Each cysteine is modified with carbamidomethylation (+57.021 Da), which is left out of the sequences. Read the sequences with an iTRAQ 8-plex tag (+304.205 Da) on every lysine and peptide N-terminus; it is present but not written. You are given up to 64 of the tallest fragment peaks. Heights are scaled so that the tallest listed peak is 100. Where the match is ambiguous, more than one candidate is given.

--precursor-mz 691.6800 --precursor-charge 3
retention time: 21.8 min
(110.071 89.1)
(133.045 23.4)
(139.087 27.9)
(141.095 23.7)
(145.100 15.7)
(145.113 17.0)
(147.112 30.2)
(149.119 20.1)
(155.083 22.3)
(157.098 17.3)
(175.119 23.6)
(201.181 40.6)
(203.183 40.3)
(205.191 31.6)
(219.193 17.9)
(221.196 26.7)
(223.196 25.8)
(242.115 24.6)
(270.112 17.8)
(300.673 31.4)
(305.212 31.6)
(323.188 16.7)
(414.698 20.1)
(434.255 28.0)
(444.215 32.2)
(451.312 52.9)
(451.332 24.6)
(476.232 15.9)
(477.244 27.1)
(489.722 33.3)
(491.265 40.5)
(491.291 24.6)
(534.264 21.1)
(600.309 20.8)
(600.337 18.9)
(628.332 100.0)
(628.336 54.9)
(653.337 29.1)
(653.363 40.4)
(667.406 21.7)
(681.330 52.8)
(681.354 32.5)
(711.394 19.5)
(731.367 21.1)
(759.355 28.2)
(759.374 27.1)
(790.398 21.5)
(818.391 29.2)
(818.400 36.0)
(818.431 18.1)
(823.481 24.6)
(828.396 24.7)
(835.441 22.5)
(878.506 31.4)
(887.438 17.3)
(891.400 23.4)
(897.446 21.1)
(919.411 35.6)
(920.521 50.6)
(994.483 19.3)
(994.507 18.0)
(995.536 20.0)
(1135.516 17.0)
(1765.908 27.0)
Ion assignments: 110.071 is immonium H | 242.115 is int(SPG) | 305.212 is whole tag | 434.255 is b1 | 451.312 is y1 | 600.337 is a3 | 628.336 is b3 | 759.374 is b4 | 823.481 is y5 | 919.411 is b5 | 920.521 is y6 | 1135.516 is b7-H2O
Candidates, best first:
1. EGHMCFSPGSEVK | 0.99
Mass error: -4.8 ppm | Backbone bonds with an ion: 7 of 12 | Source protein: Galectin (LGALS2, A0ABI7ZHP8) | Organism: Felis catus | Measured neutral mass: 2072.018 Da | Order not fixed by the main ion series: G2-H3, F6-S7, G9-V12

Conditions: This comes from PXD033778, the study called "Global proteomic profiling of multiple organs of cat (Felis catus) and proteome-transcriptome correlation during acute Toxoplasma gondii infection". Species sampled: Felis catus. The sample: time: 7 days post-infection. Digestion enzyme: trypsin. The instrument used was TripleTOF 5600.